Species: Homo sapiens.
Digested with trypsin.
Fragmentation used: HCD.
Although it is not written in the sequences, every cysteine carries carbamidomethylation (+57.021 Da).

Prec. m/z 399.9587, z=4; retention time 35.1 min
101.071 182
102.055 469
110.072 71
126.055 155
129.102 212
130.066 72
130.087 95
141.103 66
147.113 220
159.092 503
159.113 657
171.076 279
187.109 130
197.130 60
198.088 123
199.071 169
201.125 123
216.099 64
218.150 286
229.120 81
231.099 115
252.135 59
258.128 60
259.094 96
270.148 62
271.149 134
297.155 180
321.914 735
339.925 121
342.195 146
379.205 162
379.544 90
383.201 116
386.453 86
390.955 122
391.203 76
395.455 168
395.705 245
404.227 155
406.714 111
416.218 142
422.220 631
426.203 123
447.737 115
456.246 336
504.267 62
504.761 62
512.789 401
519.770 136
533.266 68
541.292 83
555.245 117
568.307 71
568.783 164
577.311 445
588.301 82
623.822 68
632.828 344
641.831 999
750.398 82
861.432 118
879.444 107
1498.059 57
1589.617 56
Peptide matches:
- QSVEEIVRDHWAK | confident
PTMs: none; Formula: C70H109N21O22; Calculated mass: 1595.8056 Da; Precursor mass error: +0.1 ppm; Share of listed intensity explained: 67%; Backbone bonds with an ion: 10 of 12; From protein: Phosphoglucomutase-like protein 5 (PGM5, Q15124); Residues: 412-424; Organism: Homo sapiens; Neutral mass: 1595.806 Da
Peak assignments: 147.113 = y1, 218.150 = y2, 404.227 = y3, 541.292 = y4, 271.149 = y4 2+, 406.714 = y6 2+, 456.246 = y7 2+, 512.789 = y8 2+, 342.195 = y8 3+, 577.311 = y9 2+, 641.831 = y10 2+, 216.099 = b2, 129.102 = y1-H2O, 130.087 = y1-NH3, 201.125 = y2-NH3, 447.737 = y7-NH3 2+, 568.307 = y9-H2O 2+, 632.828 = y10-H2O 2+, 198.088 = b2-H2O, 199.071 = b2-NH3, 297.155 = b3-H2O, 426.203 = b4-H2O, 555.245 = b5-H2O, 519.770 = b9-H2O 2+, 588.301 = b10-H2O 2+, 101.071 = a1, 395.455 = parent-H2O 4+, 395.705 = parent-NH3 4+, 159.113 = internal SV-CO, 187.109 = internal SV, 229.120 = internal VE, 231.099 = internal EE-CO, 259.094 = internal EE, 102.055 = imm. E, 110.072 = imm. H, 159.092 = imm. W